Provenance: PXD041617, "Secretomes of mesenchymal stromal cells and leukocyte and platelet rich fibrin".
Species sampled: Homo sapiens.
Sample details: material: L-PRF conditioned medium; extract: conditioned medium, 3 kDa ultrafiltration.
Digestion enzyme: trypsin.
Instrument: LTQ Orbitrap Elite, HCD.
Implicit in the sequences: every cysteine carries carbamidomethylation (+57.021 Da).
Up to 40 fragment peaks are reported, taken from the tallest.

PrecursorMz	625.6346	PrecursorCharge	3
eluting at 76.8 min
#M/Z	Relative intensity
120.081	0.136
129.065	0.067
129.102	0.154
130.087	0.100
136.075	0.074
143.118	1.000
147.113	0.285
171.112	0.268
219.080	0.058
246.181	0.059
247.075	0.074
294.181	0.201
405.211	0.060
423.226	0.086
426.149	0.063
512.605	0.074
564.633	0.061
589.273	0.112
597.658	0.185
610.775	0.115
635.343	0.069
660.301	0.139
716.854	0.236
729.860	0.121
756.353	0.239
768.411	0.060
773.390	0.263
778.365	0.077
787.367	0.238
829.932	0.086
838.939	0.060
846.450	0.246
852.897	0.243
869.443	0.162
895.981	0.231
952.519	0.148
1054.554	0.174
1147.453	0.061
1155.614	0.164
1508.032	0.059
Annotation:
| m/z | ion |
|---|---|
| 143.12 | a2 |
| 147.11 | y1 |
| 171.11 | b2 |
| 852.90 | y15^2 |
| 756.35 | y6 |
| 787.37 | y14^2 |
| 294.18 | y2 |
| 1054.55 | y9 |
| 1155.61 | y10 |
| 869.44 | y7 |
| 129.10 | y1-H2O |
| 120.08 | imm(F) |
| 729.86 | y13^2 |
| 130.09 | y1-NH3 |
| 423.23 | y3 |
| 778.37 | y14-H2O^2 |
| 247.08 | int. MD |
| 405.21 | y3-H2O |
| 219.08 | int. MD-CO |
Sequence: AVMDSDTTGKLGFEEFK
Assignment confidence: very high, 99%
PTMs: none
Elemental formula: C82H127N19O29S
Matched intensity: 61%
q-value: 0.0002
Neutral mass: 1873.882 Da
Cleavage: one end was not made by the enzyme